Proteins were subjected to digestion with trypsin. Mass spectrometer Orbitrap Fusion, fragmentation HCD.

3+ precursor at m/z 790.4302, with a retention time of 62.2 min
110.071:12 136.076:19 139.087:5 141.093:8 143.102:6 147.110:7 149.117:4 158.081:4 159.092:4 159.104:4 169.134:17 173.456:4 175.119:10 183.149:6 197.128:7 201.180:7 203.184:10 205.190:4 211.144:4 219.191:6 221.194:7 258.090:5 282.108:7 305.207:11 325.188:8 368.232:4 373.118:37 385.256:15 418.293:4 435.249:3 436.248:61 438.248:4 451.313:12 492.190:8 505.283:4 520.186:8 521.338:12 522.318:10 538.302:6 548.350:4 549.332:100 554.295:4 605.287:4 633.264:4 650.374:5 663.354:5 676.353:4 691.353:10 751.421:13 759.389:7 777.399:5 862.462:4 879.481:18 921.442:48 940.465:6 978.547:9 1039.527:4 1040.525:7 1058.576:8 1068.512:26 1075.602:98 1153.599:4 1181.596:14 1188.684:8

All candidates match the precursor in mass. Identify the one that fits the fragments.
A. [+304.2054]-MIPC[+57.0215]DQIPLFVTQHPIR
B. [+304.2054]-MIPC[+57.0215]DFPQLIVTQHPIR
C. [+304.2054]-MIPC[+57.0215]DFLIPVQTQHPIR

Which one? C, [+304.2054]-MIPC[+57.0215]DFLIPVQTQHPIR. Compare the matched b and y ions: 9 for A, 10 for B and 16 for C.

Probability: 99%
Peaks accounted for: 549.332 b2; 1075.602 y9; 436.248 b1; 921.442 b5; 373.118 int. PC[+57.0215]D; 1068.512 b6; 879.481 y7; 169.134 int. PV-CO; 385.256 y3; 1181.596 b7; 751.421 y6; 521.338 a2; 110.071 imm H; 175.119 y1; 691.353 int. PVQTQH; 522.318 y4; 978.547 y8; 1058.576 y9-NH3; 325.188 int. PVQ; 520.186 int. PC[+57.0215]DF; 1188.684 y10; 1040.525 a6; 197.128 int. PV; 538.302 y9^2+; 183.149 int. IP-CO; 258.090 int. PC[+57.0215]; 650.374 y5; 862.462 y14^2+; 554.295 int. PVQTQ; 211.144 int. IP; 368.232 y3-NH3; 1153.599 a7; 505.283 y4-NH3